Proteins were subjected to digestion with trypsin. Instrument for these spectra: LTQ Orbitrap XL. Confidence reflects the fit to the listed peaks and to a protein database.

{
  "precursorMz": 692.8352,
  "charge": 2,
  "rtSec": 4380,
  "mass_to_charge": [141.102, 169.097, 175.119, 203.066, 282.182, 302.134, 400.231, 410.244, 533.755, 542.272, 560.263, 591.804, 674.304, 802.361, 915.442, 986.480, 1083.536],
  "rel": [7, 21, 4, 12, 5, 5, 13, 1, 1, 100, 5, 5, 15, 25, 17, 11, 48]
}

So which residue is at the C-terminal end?
R, that is, arginine.

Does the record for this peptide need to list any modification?
Modified: yes (carbamidomethylation on C9).

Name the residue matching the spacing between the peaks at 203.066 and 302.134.
It works out to 99.068, which fits valine (V) (residue mass 99.068).

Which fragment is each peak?
175.12 -> y1, 400.23 -> y3, 560.26 -> y4, 674.30 -> y5, 802.36 -> y6, 915.44 -> y7, 986.48 -> y8, 1083.54 -> y9, 542.27 -> y9(2+), 591.80 -> y10(2+), 203.07 -> b2, 302.13 -> b3, 533.76 -> y9-17(2+), 141.10 -> internal PA-28, 169.10 -> internal PA, 282.18 -> internal PAL

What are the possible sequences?
1. SDVPALQNC(cam)PQR - confident, 99%

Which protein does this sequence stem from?
Small ribosomal subunit protein uS12 (rpsL, Q88QP0), residues 19 to 30.

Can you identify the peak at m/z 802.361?
The signal at m/z 802.361 is annotated y6: the last 6 residues (QNCPQR), charge 1+.